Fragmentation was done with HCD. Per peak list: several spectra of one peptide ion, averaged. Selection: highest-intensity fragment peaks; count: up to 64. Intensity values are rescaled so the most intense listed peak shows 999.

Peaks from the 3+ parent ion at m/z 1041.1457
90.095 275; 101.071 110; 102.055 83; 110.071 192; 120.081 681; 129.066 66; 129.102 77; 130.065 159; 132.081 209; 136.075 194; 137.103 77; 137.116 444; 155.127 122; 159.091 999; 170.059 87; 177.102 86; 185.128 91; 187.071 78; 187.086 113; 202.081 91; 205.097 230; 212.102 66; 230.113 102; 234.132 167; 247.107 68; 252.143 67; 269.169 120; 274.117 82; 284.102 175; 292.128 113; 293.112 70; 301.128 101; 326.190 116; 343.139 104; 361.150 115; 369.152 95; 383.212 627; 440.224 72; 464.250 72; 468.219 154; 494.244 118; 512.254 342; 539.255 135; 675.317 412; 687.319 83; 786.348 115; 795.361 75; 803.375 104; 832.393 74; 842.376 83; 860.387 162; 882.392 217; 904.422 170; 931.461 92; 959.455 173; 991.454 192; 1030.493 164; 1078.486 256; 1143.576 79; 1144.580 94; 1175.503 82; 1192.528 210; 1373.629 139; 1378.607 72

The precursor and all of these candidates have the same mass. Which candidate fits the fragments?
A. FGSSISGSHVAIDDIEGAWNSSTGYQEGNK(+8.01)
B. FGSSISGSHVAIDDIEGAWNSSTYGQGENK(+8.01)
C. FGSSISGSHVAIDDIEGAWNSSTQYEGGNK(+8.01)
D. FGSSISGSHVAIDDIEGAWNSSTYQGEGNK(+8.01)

FGSSISGSHVAIDDIEGAWNSSTQYEGGNK(+8.01), choice C.

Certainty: near certain, 99%
Identified fragments:
m/z 101.071: Imm-Q
m/z 102.055: Imm-E
m/z 110.071: Imm-H
m/z 120.081: Imm-F
m/z 129.066: internal GA
m/z 136.075: Imm-Y
m/z 137.116: y(1)-H2O
m/z 155.127: y(1)
m/z 159.091: Imm-W
m/z 177.102: a(2)
m/z 185.128: internal AI
m/z 187.071: internal EG
m/z 187.086: b(2)-H2O
m/z 202.081: internal NS
m/z 205.097: b(2)
m/z 212.102: internal TQ-H2O
m/z 230.113: internal TQ
m/z 252.143: y(2)-NH3
m/z 269.169: y(2)
m/z 274.117: b(3)-H2O
m/z 292.128: b(3)
m/z 293.112: internal YE
m/z 301.128: internal WN
m/z 326.190: y(3)
m/z 361.150: b(4)-H2O
m/z 369.152: internal SGSH
m/z 383.212: y(4)
m/z 494.244: y(5)-H2O
m/z 512.254: y(5)
m/z 675.317: y(6)
m/z 687.319: b(14)²⁺
m/z 786.348: y(7)-NH3
m/z 803.375: y(7)
m/z 832.393: a(9)
m/z 842.376: b(9)-H2O
m/z 860.387: b(9)
m/z 904.422: y(8)
m/z 931.461: a(10)
m/z 959.455: b(10)
m/z 991.454: y(9)
m/z 1030.493: b(11)
m/z 1078.486: y(10)
m/z 1143.576: b(12)
m/z 1144.580: b(12)+i
m/z 1175.503: y(11)-NH3
m/z 1192.528: y(11)
m/z 1373.629: b(14)
m/z 1378.607: y(12)